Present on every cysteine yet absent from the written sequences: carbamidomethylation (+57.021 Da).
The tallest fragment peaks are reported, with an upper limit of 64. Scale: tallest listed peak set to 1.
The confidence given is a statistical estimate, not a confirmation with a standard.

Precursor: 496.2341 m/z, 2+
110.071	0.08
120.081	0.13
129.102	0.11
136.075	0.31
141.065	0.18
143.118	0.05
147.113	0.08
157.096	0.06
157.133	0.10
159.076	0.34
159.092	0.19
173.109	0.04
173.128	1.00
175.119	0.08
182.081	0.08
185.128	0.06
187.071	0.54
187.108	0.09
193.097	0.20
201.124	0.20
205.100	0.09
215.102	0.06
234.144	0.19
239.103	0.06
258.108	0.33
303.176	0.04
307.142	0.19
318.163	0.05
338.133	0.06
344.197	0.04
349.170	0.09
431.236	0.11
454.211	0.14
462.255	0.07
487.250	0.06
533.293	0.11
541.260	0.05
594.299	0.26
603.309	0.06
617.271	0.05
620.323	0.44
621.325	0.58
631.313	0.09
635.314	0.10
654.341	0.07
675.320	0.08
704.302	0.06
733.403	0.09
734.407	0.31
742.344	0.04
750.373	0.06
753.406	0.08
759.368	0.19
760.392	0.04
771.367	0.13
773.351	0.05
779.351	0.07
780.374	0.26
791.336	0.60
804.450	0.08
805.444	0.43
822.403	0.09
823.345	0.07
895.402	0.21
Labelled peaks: 147.113 = y1 +K | 307.142 = y2 +C | 454.211 = y3 +F | 617.271 = y4 +Y | 704.302 = y5 +S | 791.336 = y6 +S | 201.124 = b2 +TV | 129.102 = y1-H2O | 173.128 = a2 | 338.133 = int(SSY) | 120.081 = immonium F | 136.075 = immonium Y
Call: TVSSYFCK
Certainty: fairly confident
Molecular formula: C44H66N10O14S; Precursor error: +5.6 ppm; Matched intensity: 29%; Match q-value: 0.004; Protein: Fibrillin-1 (FBN1, P35555); Taxon: Homo sapiens; Cleavage: one end was not made by the enzyme; Order not fixed by the main ion series: T1-V2

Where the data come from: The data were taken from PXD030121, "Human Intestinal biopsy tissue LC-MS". The sample comes from Homo sapiens. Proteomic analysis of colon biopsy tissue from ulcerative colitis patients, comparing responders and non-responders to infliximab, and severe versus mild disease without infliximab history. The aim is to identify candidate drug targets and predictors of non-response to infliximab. Recorded for this sample: material: colon biopsy tissue; clinical group: severe ulcerative colitis; treatment: none (no infliximab history). enzyme=trypsin. Fragmentation was carried out by HCD, with Orbitrap Exploris 480 as the instrument.